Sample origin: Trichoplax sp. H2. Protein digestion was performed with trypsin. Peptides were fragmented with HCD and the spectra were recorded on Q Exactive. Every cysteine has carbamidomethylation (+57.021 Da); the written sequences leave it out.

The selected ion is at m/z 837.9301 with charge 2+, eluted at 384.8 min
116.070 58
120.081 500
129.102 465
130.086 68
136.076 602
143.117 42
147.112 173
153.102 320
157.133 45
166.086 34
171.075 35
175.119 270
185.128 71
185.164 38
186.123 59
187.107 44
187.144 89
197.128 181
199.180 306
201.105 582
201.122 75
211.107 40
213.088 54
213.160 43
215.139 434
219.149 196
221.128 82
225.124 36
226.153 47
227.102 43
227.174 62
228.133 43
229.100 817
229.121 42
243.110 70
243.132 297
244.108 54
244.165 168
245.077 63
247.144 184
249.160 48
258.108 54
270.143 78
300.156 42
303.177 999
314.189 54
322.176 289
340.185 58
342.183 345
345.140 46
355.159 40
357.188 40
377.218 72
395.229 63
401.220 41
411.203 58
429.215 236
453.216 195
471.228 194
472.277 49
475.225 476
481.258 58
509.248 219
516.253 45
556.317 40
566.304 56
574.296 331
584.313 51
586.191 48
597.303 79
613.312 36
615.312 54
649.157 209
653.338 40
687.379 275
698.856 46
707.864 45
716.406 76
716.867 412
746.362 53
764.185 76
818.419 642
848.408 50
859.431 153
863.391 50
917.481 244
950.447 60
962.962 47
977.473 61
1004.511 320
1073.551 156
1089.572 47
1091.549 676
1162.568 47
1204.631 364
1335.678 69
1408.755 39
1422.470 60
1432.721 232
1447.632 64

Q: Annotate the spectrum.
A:
y1: 175.119
internal-LV-CO: 185.164
internal-SV: 187.107
internal-PM-CO: 201.105
internal-LS: 201.122
internal-LV: 213.160
a2: 215.139
b2-H2O: 225.124
internal-PM: 229.100
b2: 243.132
y2: 303.177
b3-H2O: 322.176
b3: 340.185
internal-LPM: 342.183
internal-MLVG: 401.220
internal-PMLS: 429.215
b4-H2O: 453.216
b4: 471.228
y4: 475.225
a5: 556.317
b5-H2O: 566.304
y5: 574.296
b5: 584.313
internal-PMLSSV: 615.312
b6-H2O: 653.338
y6: 687.379
y13-H2O++: 707.864
y13++: 716.867
y7: 818.419
y8: 917.481
y9: 1004.511
y10-H2O: 1073.551
y10: 1091.549
y11: 1204.631
y12: 1335.678
y13: 1432.721

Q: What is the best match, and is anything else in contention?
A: ELPMLSSVMLVGDQR (confidence 0.99)